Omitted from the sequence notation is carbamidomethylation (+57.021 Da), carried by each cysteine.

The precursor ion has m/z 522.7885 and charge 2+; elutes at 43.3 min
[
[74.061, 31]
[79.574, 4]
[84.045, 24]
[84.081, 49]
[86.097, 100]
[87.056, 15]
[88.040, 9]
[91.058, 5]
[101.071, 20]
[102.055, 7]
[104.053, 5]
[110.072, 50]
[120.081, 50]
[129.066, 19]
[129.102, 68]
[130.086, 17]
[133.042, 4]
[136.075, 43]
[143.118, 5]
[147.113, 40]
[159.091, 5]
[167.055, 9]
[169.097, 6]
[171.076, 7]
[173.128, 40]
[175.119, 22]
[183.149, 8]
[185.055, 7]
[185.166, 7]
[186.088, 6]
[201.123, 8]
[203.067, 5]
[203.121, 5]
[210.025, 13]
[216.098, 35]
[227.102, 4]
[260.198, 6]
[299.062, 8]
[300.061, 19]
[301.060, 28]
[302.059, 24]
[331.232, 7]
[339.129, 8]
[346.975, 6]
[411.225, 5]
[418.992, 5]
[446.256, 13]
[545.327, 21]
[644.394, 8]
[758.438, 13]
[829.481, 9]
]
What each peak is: a1 = 74.061; imm K-NH3 = 84.081; imm L/I = 86.097; imm N = 87.056; imm D = 88.040; y1-H2O = 129.102; y1-NH3 = 130.086; y1 = 147.113; b2 = 216.098; y2 = 260.198; y3 = 331.232; y4 = 446.256; y5 = 545.327; y6 = 644.394; y7 = 758.438; y8 = 829.481
Likeliest peptide: TNANVVDALK
Match probability: 99%
Modifications: none
Theoretical neutral mass: 1043.5611 Da
Precursor mass error: +1.3 ppm
Intensity explained: 47%
Bond coverage: 8 of 9
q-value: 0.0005
Order not fixed by the main ion series: T1-N2

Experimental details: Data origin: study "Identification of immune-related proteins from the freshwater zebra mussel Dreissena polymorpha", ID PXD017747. The sample is from Dreissena polymorpha. For digestion, trypsin was used. MS instrument: Q Exactive HF.